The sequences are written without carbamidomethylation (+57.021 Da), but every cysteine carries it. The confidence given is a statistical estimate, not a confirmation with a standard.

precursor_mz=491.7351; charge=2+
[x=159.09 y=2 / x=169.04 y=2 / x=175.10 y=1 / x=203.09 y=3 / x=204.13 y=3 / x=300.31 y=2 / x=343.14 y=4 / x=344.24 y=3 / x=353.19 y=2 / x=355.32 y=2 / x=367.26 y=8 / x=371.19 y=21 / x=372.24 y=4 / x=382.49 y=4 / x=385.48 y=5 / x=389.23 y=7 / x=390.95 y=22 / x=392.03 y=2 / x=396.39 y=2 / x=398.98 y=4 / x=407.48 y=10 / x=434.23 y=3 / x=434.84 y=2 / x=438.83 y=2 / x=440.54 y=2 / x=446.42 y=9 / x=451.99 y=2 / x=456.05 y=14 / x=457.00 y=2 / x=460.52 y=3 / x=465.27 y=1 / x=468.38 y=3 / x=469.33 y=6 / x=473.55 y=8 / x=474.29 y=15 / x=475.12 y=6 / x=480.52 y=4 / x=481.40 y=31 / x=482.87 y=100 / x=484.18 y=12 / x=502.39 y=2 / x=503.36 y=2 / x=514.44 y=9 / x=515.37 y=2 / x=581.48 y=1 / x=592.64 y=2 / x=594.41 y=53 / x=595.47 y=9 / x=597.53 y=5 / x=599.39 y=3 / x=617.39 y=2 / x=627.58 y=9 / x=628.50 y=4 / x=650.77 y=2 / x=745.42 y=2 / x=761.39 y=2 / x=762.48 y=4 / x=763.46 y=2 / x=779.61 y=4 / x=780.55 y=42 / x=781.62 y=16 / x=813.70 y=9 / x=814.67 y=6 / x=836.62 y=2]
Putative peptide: N(deam)SWLNYGK
Probability correct: 98%
PTMs: deamidation on N1; Precursor error: +0.1 ppm; Share of listed intensity explained: 64%; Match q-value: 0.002; Observed mass: 981.456 Da
Assigned peaks:
  204.13 y2 +GK
  367.26 y3 +Y
  481.40 y4 +N
  594.41 y5 +L
  780.55 y6 +W
  390.95 y6^2
  203.09 b2 +N(deam)S
  389.23 b3 +W
  502.39 b4 +L
  371.19 b3-18
  599.39 b5-17
  761.39 b6-18
  474.29 a4
  482.87 p-18^2
  595.47 y5+i
  781.62 y6+i

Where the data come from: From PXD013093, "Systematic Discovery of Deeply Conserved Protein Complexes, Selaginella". Material from Selaginella moellendorffii was analysed. Conditions of this sample: run type: fraction series; material: green tissue; extract: native protein extract, size exclusion chromatography; fraction: SEC fraction 33. Cleavage enzyme: trypsin. Recorded on Orbitrap Fusion Lumos. Fragments were measured at unit resolution, so match them within 0.5 m/z.